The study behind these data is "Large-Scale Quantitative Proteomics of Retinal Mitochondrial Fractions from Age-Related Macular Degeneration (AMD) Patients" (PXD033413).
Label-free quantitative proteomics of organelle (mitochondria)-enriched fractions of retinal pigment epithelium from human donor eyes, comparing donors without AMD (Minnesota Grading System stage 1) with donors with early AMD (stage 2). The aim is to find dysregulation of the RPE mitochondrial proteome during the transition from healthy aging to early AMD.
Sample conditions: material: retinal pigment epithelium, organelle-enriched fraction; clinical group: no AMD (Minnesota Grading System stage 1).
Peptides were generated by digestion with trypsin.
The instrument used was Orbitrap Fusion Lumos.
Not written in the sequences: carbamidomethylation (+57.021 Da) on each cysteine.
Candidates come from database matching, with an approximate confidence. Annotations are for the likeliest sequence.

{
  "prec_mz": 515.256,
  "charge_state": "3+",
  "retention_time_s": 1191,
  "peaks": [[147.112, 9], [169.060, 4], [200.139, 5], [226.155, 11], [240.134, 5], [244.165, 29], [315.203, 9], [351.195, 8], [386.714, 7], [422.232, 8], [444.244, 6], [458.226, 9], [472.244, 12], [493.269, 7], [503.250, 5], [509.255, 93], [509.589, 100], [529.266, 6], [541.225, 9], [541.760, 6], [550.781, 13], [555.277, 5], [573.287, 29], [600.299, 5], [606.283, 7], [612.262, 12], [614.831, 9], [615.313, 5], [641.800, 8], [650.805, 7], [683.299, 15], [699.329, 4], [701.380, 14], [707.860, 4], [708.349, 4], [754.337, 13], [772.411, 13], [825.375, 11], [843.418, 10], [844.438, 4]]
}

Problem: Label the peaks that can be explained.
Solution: 147.112 = y(1), 244.165 = y(2), 315.203 = y(3), 444.244 = y(4), 573.287 = y(5), 701.380 = y(6), 351.195 = y(6)^2+, 772.411 = y(7), 386.714 = y(7)^2+, 422.232 = y(8)^2+, 493.269 = y(10)^2+, 550.781 = y(11)^2+, 614.831 = y(12)^2+, 707.860 = y(14)^2+, 472.244 = y(14)^3+, 650.805 = b(13)^2+, 699.329 = b(14)^2+, 226.155 = y(2)-H2O, 555.277 = y(5)-H2O, 169.060 = b(2)-H2O, 541.225 = b(5)-H2O, 612.262 = b(6)-H2O, 683.299 = b(7)-H2O, 754.337 = b(8)-H2O, 825.375 = b(9)-H2O, 541.760 = b(11)-H2O^2+, 606.283 = b(12)-H2O^2+, 641.800 = b(13)-H2O^2+, 509.255 = parent-H2O^3+, 200.139 = internal AK, 458.226 = internal AKEE, 509.589 = parent-H2O^3+ isotope

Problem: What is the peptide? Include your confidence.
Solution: EGEKDAAAAKEEAPK
Probability: 99%